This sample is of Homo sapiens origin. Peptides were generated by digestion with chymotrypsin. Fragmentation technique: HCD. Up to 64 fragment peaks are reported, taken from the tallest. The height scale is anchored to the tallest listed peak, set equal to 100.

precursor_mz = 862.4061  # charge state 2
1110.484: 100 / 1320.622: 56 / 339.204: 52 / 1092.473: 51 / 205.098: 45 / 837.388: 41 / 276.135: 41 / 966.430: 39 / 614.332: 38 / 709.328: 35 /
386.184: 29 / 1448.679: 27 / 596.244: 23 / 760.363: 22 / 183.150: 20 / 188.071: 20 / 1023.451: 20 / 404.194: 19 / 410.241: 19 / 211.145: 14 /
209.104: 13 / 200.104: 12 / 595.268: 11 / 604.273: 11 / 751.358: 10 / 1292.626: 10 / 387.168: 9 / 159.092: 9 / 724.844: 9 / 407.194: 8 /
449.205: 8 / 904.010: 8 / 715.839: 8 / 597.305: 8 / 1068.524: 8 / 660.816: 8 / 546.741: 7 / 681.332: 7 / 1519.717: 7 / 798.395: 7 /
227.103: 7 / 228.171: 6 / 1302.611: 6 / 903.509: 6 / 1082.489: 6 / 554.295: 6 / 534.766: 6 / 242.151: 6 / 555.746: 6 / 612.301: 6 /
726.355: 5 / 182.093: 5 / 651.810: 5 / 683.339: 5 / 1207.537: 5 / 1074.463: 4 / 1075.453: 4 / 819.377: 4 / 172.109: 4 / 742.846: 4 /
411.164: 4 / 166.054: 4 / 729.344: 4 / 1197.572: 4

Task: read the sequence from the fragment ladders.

In neutral form, the 2+ precursor at m/z 862.4061 has a mass of 1722.798 Da.

The y series is read from the C-terminus and starts from water plus a proton (19.018):
y1 205.098: +186.080 = W
y2 276.135: +71.037 = A
y3 404.194: +128.059 = Q
y5 614.332: +210.138 = possibly L/I + P (order not shown)
Last y ion to whole peptide (MH+): 1109.47 = an unassigned stretch

The b-ion series, read from the N-terminus, with a start of 1.007 (one proton):
b2 209.104: +208.097 = possibly A + H (order not shown)
b4 411.164: +202.060 = possibly A + M, or D + S (order not shown)
b6 596.244: +185.080 = possibly A + N, or G + Q (order not shown)
b7 709.328: +113.084 = L/I
b8 837.388: +128.060 = Q
b9 966.430: +129.042 = E
b10 1023.451: +57.021 = G
b11 1110.484: +87.033 = S
b12 1207.537: +97.053 = P
b13 1320.622: +113.085 = L/I
b14 1448.679: +128.057 = Q
b15 1519.717: +71.038 = A
Interval from the last b ion to the full peptide (MH+ less H2O): 186.08 = W

Sequence with mass gaps: [208.097][202.060][185.080]LQEGSPLQAW. Any L could be I.

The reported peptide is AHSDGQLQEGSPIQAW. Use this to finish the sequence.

AH accounts for the 208.097 gap (calc. 208.096).
SD accounts for the 202.060 gap (calc. 202.059).
GQ accounts for the 185.080 gap (calc. 185.080).
Peptide mass: 1722.796 Da (calculated).

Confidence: 99%
Assignments:
* 159.092 = immonium W
* 172.109 = internal-QA-CO
* 183.150 = internal-PI-CO
* 200.104 = internal-QA
* 205.098 = y1
* 209.104 = b2
* 211.145 = internal-PI
* 242.151 = internal-QL
* 276.135 = y2
* 339.204 = internal-PIQ
* 386.184 = y3-H2O
* 387.168 = y3-NH3
* 404.194 = y3
* 410.241 = internal-PIQA
* 411.164 = b4
* 546.741 = b11-H2O²⁺
* 555.746 = b11²⁺
* 595.268 = b12-H2O²⁺
* 596.244 = b6
* 597.305 = y5-NH3
* 604.273 = b12²⁺
* 614.332 = y5
* 651.810 = b13-H2O²⁺
* 660.816 = b13²⁺
* 681.332 = a7
* 709.328 = b7
* 715.839 = b14-H2O²⁺
* 724.844 = b14²⁺
* 751.358 = b15-H2O²⁺
* 760.363 = b15²⁺
* 819.377 = b8-H2O
* 837.388 = b8
* 966.430 = b9
* 1023.451 = b10
* 1082.489 = a11
* 1092.473 = b11-H2O
* 1110.484 = b11
* 1207.537 = b12
* 1292.626 = a13
* 1302.611 = b13-H2O
* 1320.622 = b13
* 1448.679 = b14
* 1519.717 = b15